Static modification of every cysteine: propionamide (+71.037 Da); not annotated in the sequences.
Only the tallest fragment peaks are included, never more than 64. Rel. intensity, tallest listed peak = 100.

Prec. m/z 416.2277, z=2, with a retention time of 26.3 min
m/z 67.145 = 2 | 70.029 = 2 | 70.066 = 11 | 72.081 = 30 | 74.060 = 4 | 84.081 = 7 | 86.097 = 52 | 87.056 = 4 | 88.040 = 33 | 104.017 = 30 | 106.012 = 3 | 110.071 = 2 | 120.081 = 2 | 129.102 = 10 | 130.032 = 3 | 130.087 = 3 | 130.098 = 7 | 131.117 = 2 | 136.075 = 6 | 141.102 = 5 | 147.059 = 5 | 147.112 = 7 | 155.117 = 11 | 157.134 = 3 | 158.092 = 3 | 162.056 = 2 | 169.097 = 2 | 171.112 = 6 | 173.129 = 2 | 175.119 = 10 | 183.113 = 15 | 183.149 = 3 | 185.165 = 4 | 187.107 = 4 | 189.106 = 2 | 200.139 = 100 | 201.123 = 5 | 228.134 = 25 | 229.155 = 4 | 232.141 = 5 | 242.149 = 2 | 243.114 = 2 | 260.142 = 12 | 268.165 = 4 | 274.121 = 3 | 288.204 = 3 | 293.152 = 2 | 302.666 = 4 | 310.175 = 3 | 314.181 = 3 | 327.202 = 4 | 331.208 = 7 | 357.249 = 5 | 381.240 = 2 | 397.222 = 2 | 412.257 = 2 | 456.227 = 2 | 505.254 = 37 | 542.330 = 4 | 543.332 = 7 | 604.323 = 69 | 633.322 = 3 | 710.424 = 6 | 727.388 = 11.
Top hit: NIVCVGR, very likely
PTMs: only the fixed ones; Matched intensity: 57%; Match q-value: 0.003; Species: Bos taurus; Measured neutral mass: 830.441 Da
Fragment assignments: 72.08: imm V | 86.10: imm L/I | 87.06: a1 | 158.09: y1-NH3 | 175.12: y1 | 200.14: a2 | 228.13: b2 | 232.14: y2 | 274.12: VC internal | 302.67: y5^2 | 310.18: b3-NH3 | 314.18: y3-NH3 | 327.20: b3 | 331.21: y3 | 505.25: y4 | 604.32: y5

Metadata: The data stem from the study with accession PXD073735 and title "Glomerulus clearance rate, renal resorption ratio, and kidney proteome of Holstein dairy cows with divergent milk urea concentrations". Taxonomy: Bos taurus. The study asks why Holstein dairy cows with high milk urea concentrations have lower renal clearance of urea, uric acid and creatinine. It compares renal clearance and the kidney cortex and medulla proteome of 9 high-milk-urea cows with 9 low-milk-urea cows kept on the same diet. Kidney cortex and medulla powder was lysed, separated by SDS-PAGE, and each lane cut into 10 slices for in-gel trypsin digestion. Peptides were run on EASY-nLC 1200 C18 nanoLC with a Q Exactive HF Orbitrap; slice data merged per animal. Sample conditions: strain: German Holstein; material: kidney cortex and medulla; medium: total mixed ration, 15% crude protein. The peptides come from proteins digested with trypsin. The instrument used was Q Exactive HF.